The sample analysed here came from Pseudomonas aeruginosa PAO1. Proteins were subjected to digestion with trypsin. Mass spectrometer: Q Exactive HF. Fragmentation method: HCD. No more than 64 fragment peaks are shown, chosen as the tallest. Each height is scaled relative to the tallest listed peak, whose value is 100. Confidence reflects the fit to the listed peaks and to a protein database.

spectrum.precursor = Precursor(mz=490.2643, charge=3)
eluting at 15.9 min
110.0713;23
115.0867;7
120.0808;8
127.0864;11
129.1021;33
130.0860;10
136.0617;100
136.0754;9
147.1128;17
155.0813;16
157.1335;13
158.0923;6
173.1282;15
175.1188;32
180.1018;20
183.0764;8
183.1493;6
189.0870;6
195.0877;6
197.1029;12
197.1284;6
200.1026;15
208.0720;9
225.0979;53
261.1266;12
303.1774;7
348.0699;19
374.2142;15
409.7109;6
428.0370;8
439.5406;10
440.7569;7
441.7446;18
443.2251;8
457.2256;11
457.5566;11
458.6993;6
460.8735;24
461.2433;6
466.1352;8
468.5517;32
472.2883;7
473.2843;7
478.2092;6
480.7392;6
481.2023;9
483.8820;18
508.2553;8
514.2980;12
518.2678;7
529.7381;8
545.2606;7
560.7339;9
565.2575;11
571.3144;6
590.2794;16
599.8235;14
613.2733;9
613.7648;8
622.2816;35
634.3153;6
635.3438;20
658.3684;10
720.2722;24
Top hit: AQAGHFAKANVAAGR
Estimated probability: 99%
Runners-up: n/a
Modifications: none | Molecular formula: C63H101N23O18 | Calculated monoisotopic mass: 1467.7695 Da | Share of listed intensity explained: 19% | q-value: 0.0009 | Taxon: Pseudomonas aeruginosa | Measured neutral mass: 1467.771 Da | Stretches of unproven order: A1-Q2, H5-K8, A9-N10, A13-G14
Ions assigned: Imm-H = 110.0713, Imm-F = 120.0808, y1-NH3 = 158.0923, y1 = 175.1188, b2-NH3 = 183.0764, b2 = 200.1026, y3 = 303.1774, y4 = 374.2142, y5 = 473.2843, y11^2+ = 571.3144, y12^2+ = 599.8235, y13^2+ = 635.3438, y7 = 658.3684